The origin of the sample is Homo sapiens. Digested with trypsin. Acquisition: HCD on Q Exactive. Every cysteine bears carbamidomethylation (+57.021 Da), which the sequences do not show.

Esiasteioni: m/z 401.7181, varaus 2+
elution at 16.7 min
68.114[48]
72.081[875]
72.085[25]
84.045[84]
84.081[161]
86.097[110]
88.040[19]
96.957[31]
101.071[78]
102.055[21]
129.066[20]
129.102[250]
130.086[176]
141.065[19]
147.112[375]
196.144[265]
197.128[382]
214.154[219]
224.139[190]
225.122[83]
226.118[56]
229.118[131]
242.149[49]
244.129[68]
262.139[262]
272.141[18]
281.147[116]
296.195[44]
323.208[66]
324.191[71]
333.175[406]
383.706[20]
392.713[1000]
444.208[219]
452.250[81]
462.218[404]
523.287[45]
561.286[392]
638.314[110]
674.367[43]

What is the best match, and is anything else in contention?
1. QLVEADK (prob. 99%)

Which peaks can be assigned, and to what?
{"147.112": "y1", "262.139": "y2", "333.175": "y3", "462.218": "y4", "561.286": "y5", "281.147": "y5^2+", "674.367": "y6", "242.149": "b2", "129.102": "y1-18", "130.086": "y1-17", "244.129": "y2-18", "444.208": "y4-18", "272.141": "y5-18^2+", "224.139": "b2-18", "225.122": "b2-17", "323.208": "b3-18", "324.191": "b3-17", "452.250": "b4-18", "523.287": "b5-18", "638.314": "b6-18", "101.071": "a1", "214.154": "a2", "392.713": "parent-18^2+", "229.118": "internal VE", "72.081": "Imm-V", "84.045": "Imm-E-18", "84.081": "Imm-K-17", "86.097": "Imm-L/I", "88.040": "Imm-D", "102.055": "Imm-E"}

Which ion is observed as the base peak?
mz=392.713; ion=parent-18^2+; description=the whole peptide after loss of water

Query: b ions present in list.
b2.

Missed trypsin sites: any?
The peptide contains none.